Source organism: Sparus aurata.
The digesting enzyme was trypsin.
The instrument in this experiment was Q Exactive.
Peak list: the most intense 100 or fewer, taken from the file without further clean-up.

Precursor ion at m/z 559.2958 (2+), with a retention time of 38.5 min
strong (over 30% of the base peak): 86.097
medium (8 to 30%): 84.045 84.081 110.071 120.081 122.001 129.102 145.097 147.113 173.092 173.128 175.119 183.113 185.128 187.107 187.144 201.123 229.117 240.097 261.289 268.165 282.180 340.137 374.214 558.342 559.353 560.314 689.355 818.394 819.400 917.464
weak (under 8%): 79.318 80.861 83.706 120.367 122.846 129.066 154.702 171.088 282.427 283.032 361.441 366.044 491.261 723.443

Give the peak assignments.
- 175.119: y1
- 374.214: y3
- 689.355: y6
- 818.394: y7
- 917.464: y8
- 201.123: b2
- 183.113: b2-H2O
- 282.180: b3-H2O
- 173.128: a2
- 187.107: internal-SV
- 229.117: internal-VE
- 84.045: Imm-E-H2O
- 86.097: Imm-L/I

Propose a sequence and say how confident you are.
LSVEESVAQR
Confidence in the match: very high, 99%
Close rivals: none found

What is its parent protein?
Epiplakin 1 (EPPK1, A0A671YTV5), residues 1606 to 1615.

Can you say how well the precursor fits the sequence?
That is an error of -0.4 ppm, since the calculated m/z is 559.2960.